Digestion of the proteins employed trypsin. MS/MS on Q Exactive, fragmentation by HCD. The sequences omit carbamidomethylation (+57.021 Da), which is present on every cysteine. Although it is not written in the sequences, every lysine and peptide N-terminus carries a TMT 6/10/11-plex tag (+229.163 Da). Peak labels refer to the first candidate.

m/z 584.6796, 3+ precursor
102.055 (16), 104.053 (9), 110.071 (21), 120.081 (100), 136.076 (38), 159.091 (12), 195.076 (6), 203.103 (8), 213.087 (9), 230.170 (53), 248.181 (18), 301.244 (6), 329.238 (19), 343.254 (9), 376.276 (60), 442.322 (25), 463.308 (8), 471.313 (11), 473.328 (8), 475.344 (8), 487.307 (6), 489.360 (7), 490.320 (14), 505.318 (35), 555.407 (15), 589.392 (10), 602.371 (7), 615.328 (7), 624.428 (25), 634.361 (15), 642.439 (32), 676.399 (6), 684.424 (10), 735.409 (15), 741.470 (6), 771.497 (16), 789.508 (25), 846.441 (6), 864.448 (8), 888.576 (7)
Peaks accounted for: 376.276 (y1 +K), 505.318 (y2 +E), 634.361 (y3 +E), 735.409 (y4 +T), 864.448 (y5 +E), 329.238 (b1 +V), 442.322 (b2 +I), 555.407 (b3 +I), 642.439 (b4 +S), 789.508 (b5 +F), 888.576 (b6 +V), 487.307 (y2-H2O), 846.441 (y5-H2O), 624.428 (b4-H2O), 771.497 (b5-H2O), 301.244 (a1), 102.055 (Imm-E), 120.081 (Imm-F), 230.170 (cleaved tag)
Suggested sequence: VIISFVETEEK
Estimated confidence: very high, 99%
PTMs: only the fixed ones
Calculated mass: 1751.0122 Da
Intensity explained: 68%
Precursor neutral mass: 1751.017 Da
Order not fixed by the main ion series: none